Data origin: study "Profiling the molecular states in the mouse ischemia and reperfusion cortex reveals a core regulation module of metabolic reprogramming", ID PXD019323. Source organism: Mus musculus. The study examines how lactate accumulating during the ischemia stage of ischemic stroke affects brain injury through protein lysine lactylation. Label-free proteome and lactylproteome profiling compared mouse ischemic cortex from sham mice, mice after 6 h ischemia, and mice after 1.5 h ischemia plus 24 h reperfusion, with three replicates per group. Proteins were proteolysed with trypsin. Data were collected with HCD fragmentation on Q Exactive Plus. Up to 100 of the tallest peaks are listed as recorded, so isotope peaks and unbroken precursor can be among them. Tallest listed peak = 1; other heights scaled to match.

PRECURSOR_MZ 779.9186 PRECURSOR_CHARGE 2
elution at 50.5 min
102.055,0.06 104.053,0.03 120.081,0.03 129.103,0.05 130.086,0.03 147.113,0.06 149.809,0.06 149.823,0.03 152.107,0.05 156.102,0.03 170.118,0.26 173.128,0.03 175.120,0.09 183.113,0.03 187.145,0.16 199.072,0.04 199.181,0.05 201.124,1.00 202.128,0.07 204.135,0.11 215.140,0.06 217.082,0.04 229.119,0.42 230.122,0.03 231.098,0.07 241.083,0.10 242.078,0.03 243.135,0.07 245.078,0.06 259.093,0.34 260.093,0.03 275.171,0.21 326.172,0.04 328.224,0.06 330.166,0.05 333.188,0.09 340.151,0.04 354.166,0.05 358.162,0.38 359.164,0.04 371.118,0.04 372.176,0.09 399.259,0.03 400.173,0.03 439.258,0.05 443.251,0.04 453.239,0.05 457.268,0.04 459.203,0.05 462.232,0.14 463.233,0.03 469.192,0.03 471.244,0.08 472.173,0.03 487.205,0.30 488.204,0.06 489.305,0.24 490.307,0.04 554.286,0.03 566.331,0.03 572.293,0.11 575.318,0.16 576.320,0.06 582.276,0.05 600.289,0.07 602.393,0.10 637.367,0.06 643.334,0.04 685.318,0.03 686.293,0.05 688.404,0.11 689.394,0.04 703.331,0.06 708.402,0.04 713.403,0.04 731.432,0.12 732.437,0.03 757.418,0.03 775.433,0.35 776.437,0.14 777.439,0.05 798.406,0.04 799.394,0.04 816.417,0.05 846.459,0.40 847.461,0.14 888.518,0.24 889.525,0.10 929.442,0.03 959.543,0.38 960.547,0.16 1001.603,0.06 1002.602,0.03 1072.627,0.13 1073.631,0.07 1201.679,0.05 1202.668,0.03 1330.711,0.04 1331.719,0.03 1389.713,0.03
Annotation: y1 +K (147.113); y2 +G (204.135); y3 +A (275.171); y4 +K(hib) (489.305); y5 +L (602.393); y6 +E (731.432); y7 +D (846.459); y8 +I (959.543); y9 +I (1072.627); y10 +E (1201.679); y11 +E (1330.711); b2 +DI (229.119); b3 +E (358.162); b4 +E (487.205); b5 +I (600.289); y1-H2O (129.103); y1-NH3 (130.086); y12-H2O^2 (713.403); b3-H2O (340.151); b4-H2O (469.192); b5-H2O (582.276); a2 (201.124); a3 (330.166); a5 (572.293); IE-CO internal (215.140); DE-CO internal (217.082); EE-CO internal (231.098); EE-H2O internal (241.083); IE internal (243.135); DE internal (245.078); EE internal (259.093); LK(hib) internal (328.224); IEE-H2O internal (354.166); IEE internal (372.176); LK(hib)A internal (399.259); ELK(hib)-H2O internal (439.258); ELK(hib) internal (457.268); EIID internal (471.244); imm. E (102.055); a2+i (202.128); b2+i (230.122); b3+i (359.164); b4+i (488.204); y4+i (490.307); y6+i (732.437); y7+i (847.461); y8+i (960.547); y9+i (1073.631); y11+i (1331.719)
Shortlist:
1. DIEEIIDELK(hib)AGK - 0.90
PTMs: hydroxyisobutyrylation on K10; Molecular formula: C68H115N15O26; Explained intensity: 65%; Bonds covered: 11 of 12; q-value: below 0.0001; Observed mass: 1557.823 Da